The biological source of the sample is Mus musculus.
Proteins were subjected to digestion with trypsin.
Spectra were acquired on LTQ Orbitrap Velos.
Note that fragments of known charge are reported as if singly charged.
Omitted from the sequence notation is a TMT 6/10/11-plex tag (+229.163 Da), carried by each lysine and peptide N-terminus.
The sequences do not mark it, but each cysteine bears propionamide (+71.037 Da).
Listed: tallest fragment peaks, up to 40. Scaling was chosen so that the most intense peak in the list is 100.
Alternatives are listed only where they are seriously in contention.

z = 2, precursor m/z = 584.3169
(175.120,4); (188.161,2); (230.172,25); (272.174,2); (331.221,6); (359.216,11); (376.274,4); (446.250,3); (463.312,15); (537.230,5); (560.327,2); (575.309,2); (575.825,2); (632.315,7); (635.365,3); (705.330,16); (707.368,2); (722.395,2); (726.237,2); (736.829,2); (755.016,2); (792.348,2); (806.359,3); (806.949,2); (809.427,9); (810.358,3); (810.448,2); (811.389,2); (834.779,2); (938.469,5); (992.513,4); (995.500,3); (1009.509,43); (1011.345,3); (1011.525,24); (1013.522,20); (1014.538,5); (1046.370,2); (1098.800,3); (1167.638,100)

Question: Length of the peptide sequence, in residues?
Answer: 7 residues.

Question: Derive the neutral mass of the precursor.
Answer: From (m/z − 1.00728) × 2 we get 1166.619 Da.

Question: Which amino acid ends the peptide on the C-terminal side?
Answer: Residue: lysine (K).

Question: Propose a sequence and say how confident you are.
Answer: ESSGDSK [98%]

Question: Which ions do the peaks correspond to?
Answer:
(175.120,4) [n/a]; (188.161,2) [n/a]; (230.172,25) [whole tag]; (272.174,2) [n/a]; (331.221,6) [a1]; (359.216,11) [b1]; (376.274,4) [n/a]; (446.250,3) [b2]; (463.312,15) [y2]; (537.230,5) [n/a]; (560.327,2) [y3-H2O]; (575.309,2) [n/a]; (575.825,2) [n/a]; (632.315,7) [n/a]; (635.365,3) [y4]; (705.330,16) [b5]; (707.368,2) [n/a]; (722.395,2) [y5]; (726.237,2) [n/a]; (736.829,2) [n/a]; (755.016,2) [n/a]; (792.348,2) [n/a]; (806.359,3) [n/a]; (806.949,2) [n/a]; (809.427,9) [y6]; (810.358,3) [n/a]; (810.448,2) [n/a]; (811.389,2) [n/a]; (834.779,2) [n/a]; (938.469,5) [n/a]; (992.513,4) [n/a]; (995.500,3) [n/a]; (1009.509,43) [n/a]; (1011.345,3) [n/a]; (1011.525,24) [n/a]; (1013.522,20) [n/a]; (1014.538,5) [n/a]; (1046.370,2) [n/a]; (1098.800,3) [n/a]; (1167.638,100) [parent]